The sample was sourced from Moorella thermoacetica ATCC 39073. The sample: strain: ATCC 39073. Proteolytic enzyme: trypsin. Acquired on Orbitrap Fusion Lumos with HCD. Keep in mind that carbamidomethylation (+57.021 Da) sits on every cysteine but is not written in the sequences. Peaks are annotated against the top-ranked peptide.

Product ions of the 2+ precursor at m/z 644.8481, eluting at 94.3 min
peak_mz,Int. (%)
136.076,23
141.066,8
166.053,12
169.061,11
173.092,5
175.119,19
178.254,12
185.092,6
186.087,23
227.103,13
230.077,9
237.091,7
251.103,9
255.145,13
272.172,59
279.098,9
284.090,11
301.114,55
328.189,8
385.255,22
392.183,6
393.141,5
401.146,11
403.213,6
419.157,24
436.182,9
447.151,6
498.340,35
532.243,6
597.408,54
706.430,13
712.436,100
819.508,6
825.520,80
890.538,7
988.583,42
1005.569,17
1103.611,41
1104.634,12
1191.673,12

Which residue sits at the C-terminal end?
Arginine, R.

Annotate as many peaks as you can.
* 175.119 = y1 +R
* 272.172 = y2 +P
* 385.255 = y3 +I
* 498.340 = y4 +L
* 597.408 = y5 +V
* 712.436 = y6 +D
* 825.520 = y7 +L
* 988.583 = y8 +Y
* 1103.611 = y9 +D
* 186.087 = b2 +AN
* 301.114 = b3 +D
* 255.145 = y2-17
* 169.061 = b2-17
* 284.090 = b3-17
* 447.151 = b4-17
* 230.077 = internal ND
* 251.103 = internal DY-28
* 279.098 = internal DY
* 328.189 = internal LDV
* 392.183 = internal DYL
* 393.141 = internal NDY
* 136.076 = imm Y

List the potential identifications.
#1 ANDYLDVLIPR, probability 99%

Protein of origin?
Gamma-glutamyl phosphate reductase (proA, Q2RKZ6), residues 195 to 205; number of other genes with the same peptide: 1.

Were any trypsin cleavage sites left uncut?
No.

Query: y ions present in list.
y1, y2, y3, y4, y5, y6, y7, y8 and y9.